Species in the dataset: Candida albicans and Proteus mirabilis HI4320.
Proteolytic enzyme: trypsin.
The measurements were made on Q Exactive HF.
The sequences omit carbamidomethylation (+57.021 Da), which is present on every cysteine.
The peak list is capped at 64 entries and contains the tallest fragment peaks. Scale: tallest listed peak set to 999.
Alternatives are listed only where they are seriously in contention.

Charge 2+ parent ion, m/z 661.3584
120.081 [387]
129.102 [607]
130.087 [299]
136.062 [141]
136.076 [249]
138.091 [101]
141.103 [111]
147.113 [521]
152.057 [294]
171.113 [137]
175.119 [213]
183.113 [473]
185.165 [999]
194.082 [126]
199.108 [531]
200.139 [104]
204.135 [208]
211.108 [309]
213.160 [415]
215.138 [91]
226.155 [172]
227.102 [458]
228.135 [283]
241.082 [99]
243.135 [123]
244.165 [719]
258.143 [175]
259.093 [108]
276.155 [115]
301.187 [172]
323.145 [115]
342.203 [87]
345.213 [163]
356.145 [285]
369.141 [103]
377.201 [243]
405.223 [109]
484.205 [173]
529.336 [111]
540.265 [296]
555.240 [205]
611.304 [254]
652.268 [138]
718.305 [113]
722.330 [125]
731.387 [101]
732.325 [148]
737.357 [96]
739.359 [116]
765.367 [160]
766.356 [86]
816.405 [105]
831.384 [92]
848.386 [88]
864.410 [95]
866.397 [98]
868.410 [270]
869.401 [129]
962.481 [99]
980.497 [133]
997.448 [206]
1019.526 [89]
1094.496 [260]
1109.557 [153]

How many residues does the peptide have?
Number of residues: 12.

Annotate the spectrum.
147.11: y1, 244.17: y2, 345.21: y3, 529.34: y5, 1109.56: y10, 213.16: b2, 342.20: b3, 129.10: y1-H2O, 130.09: y1-NH3, 226.16: y2-H2O, 185.17: a2, 323.15: internal-ANH

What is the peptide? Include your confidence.
VLEEANHALTPK, 99%
Probably mixed in: LNPEEQAYTEK/2 at m/z 661.32, with 228.14: b2, 276.16: y2, 377.20: y3, 540.27: y4, 611.30: y5, 739.36: y6, 868.41: y7, 997.45: y8, 1094.50: y9